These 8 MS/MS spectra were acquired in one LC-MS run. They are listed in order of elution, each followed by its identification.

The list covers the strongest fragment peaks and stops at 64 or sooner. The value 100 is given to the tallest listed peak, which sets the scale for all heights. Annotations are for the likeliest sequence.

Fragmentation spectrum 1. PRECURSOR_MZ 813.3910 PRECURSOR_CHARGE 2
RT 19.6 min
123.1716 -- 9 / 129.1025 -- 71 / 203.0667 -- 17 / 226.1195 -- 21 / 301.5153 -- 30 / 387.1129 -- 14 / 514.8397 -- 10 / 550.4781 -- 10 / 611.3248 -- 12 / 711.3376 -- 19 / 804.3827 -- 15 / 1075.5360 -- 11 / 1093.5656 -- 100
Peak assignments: y(7) at 711.3376 | y(11) at 1093.5656 | y(12)++ at 611.3248 | b(2) at 203.0667 | y(1)-H2O at 129.1025 | y(11)-H2O at 1075.5360 | b(4)-H2O at 387.1129 | precursor-H2O++ at 804.3827
Rank 1: DSSDKPALTGPSEGHK 90%

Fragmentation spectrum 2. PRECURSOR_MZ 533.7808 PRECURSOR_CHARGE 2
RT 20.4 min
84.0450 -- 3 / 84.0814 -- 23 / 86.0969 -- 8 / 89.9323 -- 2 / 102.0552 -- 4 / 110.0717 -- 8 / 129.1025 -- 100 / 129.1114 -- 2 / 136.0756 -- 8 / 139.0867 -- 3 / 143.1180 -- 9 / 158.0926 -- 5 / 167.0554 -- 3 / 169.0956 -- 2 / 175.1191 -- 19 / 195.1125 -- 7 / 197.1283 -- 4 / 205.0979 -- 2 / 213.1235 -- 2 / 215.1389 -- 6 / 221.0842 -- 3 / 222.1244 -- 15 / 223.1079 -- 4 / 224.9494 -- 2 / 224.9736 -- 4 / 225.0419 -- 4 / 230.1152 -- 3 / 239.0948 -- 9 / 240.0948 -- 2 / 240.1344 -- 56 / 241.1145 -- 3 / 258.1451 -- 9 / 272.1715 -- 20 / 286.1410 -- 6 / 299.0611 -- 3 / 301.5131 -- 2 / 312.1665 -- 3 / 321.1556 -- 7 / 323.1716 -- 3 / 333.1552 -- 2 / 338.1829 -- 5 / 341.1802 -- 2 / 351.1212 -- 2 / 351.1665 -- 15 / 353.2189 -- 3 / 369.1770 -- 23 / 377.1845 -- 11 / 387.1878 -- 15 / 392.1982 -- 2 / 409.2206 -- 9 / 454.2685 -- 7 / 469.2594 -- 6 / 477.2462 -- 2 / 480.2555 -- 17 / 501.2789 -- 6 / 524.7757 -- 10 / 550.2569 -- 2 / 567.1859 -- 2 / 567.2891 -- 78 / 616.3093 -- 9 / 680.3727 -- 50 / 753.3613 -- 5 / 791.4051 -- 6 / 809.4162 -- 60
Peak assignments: y(1) at 175.1191 | y(2) at 338.1829 | y(3) at 409.2206 | y(4) at 480.2555 | y(5) at 567.2891 | y(6) at 680.3727 | y(7) at 809.4162 | y(8)++ at 469.2594 | b(2) at 258.1451 | b(3) at 387.1878 | y(1)-NH3 at 158.0926 | y(2)-NH3 at 321.1556 | y(5)-NH3 at 550.2569 | y(7)-H2O at 791.4051 | b(2)-H2O at 240.1344 | b(3)-H2O at 369.1770 | a(1) at 102.0552 | precursor-H2O++ at 524.7757 | int. SAA at 230.1152 | Imm-E-H2O at 84.0450 | Imm-K-NH3 at 84.0814 | Imm-L/I at 86.0969 | Imm-Y at 136.0756
Rank 1: EKEISAAYR 99%

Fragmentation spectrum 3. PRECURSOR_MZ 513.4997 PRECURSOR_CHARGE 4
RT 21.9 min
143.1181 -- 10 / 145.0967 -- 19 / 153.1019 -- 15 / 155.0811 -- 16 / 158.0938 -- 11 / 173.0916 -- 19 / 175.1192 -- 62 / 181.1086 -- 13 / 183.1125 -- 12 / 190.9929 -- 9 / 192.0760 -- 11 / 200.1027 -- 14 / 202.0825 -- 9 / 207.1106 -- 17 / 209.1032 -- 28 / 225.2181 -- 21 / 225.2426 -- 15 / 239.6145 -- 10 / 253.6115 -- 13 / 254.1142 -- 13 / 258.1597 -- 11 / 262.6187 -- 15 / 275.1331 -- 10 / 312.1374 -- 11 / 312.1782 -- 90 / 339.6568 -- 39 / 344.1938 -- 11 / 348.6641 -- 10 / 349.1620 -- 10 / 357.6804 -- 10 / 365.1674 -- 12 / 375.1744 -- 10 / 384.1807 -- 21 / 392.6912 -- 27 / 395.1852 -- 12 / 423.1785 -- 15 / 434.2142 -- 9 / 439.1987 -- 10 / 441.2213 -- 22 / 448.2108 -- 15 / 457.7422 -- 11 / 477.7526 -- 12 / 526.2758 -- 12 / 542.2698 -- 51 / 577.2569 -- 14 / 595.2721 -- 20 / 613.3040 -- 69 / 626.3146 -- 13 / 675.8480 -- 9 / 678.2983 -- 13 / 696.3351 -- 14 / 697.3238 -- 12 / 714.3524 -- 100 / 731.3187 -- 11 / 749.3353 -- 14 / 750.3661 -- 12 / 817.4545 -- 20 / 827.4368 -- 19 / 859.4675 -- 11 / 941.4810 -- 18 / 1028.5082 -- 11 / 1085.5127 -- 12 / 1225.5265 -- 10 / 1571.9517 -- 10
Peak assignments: y(1) at 175.1192 | y(2) at 312.1782 | y(3) at 441.2213 | y(4) at 542.2698 | y(5) at 613.3040 | y(6) at 714.3524 | y(6)++ at 357.6804 | y(7) at 827.4368 | y(9) at 941.4810 | y(10) at 1028.5082 | b(4) at 423.1785 | b(5)++ at 262.6187 | b(6) at 595.2721 | b(7)++ at 348.6641 | b(8)++ at 384.1807 | b(9)++ at 448.2108 | y(1)-NH3 at 158.0938 | y(6)-H2O at 696.3351 | y(6)-NH3 at 697.3238 | y(6)-NH3++ at 349.1620 | y(8)-NH3++ at 434.2142 | b(5)-H2O++ at 253.6115 | b(6)-H2O at 577.2569 | b(7)-H2O at 678.2983 | b(7)-H2O++ at 339.6568 | b(8)-H2O at 749.3353 | b(8)-H2O++ at 375.1744 | b(9)-H2O++ at 439.1987 | a(4) at 395.1852 | int. TA-CO at 145.0967 | int. TA-H2O at 155.0811 | int. TA at 173.0916 | int. AQ at 200.1027 | int. GSG at 202.0825
Rank 1: PMGHTATAQAGSGGLTATEHR 99%

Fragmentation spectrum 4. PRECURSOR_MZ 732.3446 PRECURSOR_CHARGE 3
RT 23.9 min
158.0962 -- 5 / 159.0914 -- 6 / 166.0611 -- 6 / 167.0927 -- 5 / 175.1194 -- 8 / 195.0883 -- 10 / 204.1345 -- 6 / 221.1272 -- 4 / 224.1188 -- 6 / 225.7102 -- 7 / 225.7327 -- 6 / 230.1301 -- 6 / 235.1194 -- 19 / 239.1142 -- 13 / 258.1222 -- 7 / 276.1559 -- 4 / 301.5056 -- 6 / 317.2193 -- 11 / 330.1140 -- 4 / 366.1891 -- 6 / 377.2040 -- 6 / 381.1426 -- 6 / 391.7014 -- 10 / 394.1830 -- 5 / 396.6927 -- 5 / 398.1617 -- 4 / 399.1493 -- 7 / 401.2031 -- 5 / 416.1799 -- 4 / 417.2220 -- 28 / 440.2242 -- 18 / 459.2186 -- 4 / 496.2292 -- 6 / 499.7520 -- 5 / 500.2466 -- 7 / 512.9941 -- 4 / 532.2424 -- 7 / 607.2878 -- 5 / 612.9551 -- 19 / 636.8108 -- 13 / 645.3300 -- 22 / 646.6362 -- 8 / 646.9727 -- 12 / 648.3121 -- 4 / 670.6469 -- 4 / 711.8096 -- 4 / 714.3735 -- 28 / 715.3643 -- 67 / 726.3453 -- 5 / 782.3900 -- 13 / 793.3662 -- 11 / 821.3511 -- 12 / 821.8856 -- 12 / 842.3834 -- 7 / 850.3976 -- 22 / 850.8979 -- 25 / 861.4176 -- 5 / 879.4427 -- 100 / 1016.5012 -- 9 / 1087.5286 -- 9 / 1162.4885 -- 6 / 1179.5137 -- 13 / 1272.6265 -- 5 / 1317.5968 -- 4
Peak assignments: y(1) at 175.1194 | y(4) at 417.2220 | y(5) at 532.2424 | y(6) at 645.3300 | y(7) at 782.3900 | y(7)++ at 391.7014 | y(8) at 879.4427 | y(8)++ at 440.2242 | y(9) at 1016.5012 | y(10) at 1087.5286 | y(12) at 1272.6265 | y(12)++ at 636.8108 | y(15)++ at 793.3662 | y(16)++ at 821.8856 | y(17)++ at 850.3976 | y(18)+++ at 612.9551 | y(19)+++ at 646.6362 | b(2) at 258.1222 | b(4) at 496.2292 | b(12) at 1179.5137 | y(9)-H2O++ at 499.7520 | y(9)-NH3++ at 500.2466 | b(12)-NH3 at 1162.4885 | a(2) at 230.1301 | precursor-H2O+++ at 726.3453 | int. HG-CO at 167.0927 | int. HG at 195.0883 | int. HP at 235.1194 | int. TH at 239.1142 | int. ANAH at 394.1830 | int. PHLDNA at 648.3121 | Imm-W at 159.0914 | y(19)+++ isotope at 646.9727 | y(17)++ isotope at 850.8979
Rank 1: WATHGGPTDANAHPHLDNAGR 99%

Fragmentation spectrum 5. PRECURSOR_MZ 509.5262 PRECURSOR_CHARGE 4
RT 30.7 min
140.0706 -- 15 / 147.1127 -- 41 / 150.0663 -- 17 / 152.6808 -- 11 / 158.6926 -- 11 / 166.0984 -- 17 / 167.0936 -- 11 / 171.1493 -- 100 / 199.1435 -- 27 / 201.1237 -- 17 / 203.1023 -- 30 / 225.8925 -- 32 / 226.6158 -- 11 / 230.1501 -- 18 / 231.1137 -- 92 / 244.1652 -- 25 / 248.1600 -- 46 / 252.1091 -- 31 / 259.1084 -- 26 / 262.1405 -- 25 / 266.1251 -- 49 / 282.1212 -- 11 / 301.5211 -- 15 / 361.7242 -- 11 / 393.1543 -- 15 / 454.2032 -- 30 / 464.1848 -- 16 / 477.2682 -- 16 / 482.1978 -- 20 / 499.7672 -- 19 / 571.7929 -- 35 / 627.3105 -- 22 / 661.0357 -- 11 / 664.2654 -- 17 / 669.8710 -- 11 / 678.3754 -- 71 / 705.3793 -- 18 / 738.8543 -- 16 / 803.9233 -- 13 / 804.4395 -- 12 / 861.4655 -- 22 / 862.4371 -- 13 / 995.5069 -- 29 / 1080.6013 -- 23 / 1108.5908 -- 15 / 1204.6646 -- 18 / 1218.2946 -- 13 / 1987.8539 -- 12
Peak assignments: y(1) at 147.1127 | y(2) at 248.1600 | y(13)++ at 678.3754 | y(16)++ at 803.9233 | b(2) at 199.1435 | y(2)-H2O at 230.1501 | y(4)-NH3++ at 201.1237 | a(2) at 171.1493 | int. GGH at 252.1091
Rank 1: VVTEGGHPASGRPQLMGITK 90%

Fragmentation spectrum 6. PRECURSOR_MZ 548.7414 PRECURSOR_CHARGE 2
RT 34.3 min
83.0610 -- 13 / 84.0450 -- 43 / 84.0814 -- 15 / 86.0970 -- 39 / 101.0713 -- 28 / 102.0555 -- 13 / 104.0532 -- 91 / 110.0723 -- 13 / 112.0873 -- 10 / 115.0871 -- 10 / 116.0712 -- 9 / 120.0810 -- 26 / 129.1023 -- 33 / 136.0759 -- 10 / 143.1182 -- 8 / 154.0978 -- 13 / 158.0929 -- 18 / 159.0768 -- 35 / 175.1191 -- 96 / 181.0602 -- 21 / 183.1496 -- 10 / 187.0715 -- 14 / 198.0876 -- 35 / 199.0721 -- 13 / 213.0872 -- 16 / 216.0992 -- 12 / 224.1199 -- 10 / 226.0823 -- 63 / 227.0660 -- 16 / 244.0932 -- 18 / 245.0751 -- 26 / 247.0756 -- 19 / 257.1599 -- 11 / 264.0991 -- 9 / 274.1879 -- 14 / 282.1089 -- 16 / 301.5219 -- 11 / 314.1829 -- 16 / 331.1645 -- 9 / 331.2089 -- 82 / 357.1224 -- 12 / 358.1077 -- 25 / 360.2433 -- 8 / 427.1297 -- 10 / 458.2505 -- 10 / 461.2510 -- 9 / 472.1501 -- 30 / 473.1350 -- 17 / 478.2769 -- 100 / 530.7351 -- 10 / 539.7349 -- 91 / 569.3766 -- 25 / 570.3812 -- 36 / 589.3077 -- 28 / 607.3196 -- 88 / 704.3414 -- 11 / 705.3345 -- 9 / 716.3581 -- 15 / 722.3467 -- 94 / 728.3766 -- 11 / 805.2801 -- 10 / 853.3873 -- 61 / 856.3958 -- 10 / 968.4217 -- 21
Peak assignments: y(1) at 175.1191 | y(2) at 274.1879 | y(3) at 331.2089 | y(4) at 478.2769 | y(5) at 607.3196 | y(6) at 722.3467 | y(7) at 853.3873 | y(8) at 968.4217 | b(2) at 244.0932 | y(1)-NH3 at 158.0929 | y(2)-NH3 at 257.1599 | y(3)-NH3 at 314.1829 | y(4)-NH3 at 461.2510 | y(5)-H2O at 589.3077 | y(6)-H2O at 704.3414 | b(2)-H2O at 226.0823 | b(2)-NH3 at 227.0660 | b(3)-H2O at 357.1224 | b(3)-NH3 at 358.1077 | b(4)-H2O at 472.1501 | b(4)-NH3 at 473.1350 | b(7)-H2O at 805.2801 | a(1) at 101.0713 | a(2) at 216.0992 | precursor-H2O++ at 539.7349 | int. DE at 245.0751 | int. DM at 247.0756 | Imm-E-H2O at 84.0450 | Imm-E at 102.0555 | Imm-M at 104.0532 | Imm-R-NH3 at 112.0873 | Imm-F at 120.0810
Rank 1: QDMDEFGVR 99%

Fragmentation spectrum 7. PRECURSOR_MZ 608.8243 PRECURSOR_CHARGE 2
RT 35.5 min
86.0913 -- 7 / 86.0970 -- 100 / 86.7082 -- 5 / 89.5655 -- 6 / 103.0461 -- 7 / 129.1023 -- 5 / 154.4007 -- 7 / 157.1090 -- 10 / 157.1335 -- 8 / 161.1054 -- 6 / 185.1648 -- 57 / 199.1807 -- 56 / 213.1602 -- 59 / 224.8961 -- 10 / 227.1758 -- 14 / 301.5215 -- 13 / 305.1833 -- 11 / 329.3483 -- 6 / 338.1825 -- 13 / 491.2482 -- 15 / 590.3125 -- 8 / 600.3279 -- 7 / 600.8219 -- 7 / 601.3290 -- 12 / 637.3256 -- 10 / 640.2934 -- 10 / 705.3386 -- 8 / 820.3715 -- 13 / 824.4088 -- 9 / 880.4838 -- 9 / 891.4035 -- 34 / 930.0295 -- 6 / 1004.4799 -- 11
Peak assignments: y(3) at 305.1833 | y(5) at 491.2482 | y(6) at 590.3125 | y(7) at 705.3386 | y(8) at 820.3715 | y(9) at 891.4035 | y(10) at 1004.4799 | b(2) at 213.1602 | y(1)-H2O at 129.1023 | a(2) at 185.1648 | int. LI-CO at 199.1807 | int. LI at 227.1758 | Imm-L/I at 86.0970
Rank 1: VLIADDVADTGK 99%

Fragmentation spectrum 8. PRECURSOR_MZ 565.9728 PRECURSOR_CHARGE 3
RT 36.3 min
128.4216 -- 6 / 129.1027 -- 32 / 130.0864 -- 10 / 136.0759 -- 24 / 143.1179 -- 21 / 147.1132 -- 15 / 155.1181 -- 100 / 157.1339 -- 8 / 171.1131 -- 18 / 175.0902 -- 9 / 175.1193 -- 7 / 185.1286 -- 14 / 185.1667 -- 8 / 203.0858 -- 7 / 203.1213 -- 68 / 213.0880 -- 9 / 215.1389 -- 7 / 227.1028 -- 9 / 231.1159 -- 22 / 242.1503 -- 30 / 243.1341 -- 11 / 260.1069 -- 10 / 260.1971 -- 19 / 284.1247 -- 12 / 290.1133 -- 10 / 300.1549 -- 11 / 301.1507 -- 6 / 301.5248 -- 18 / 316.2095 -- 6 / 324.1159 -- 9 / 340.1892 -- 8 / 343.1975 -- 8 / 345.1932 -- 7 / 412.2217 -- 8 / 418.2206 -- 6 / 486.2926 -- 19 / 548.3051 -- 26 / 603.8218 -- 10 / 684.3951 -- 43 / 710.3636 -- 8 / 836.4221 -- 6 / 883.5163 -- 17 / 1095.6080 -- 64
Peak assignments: y(1) at 147.1132 | y(2) at 260.1971 | y(4) at 486.2926 | y(6) at 684.3951 | y(8) at 883.5163 | y(10) at 1095.6080 | y(10)++ at 548.3051 | b(2) at 231.1159 | y(1)-H2O at 129.1027 | y(1)-NH3 at 130.0864 | y(11)-H2O++ at 603.8218 | a(2) at 203.1213 | int. GL-CO at 143.1179 | int. GL at 171.1131 | int. MA-CO at 175.0902 | int. MA at 203.0858 | int. PD at 213.0880 | int. LE-CO at 215.1389 | int. EP at 227.1028 | int. AGL at 242.1503 | int. LE at 243.1341 | int. MAG at 260.1069 | int. PDA at 284.1247 | int. GLE at 300.1549 | int. LEP at 340.1892 | int. PDAK at 412.2217
Rank 1: VMAGLEPDAKPTPELK 90%

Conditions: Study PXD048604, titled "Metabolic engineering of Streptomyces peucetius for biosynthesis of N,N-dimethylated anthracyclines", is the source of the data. Species of origin: Streptomyces peucetius subsp. caesius. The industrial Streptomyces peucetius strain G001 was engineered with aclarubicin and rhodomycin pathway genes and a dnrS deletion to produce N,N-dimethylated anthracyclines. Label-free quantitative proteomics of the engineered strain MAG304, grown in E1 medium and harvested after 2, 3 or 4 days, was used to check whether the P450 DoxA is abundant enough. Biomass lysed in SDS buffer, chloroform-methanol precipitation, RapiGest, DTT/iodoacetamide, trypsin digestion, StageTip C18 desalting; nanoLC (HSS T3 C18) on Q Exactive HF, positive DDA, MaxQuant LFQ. Peptides were generated by digestion with trypsin. Run on Q Exactive HF, fragmented with HCD.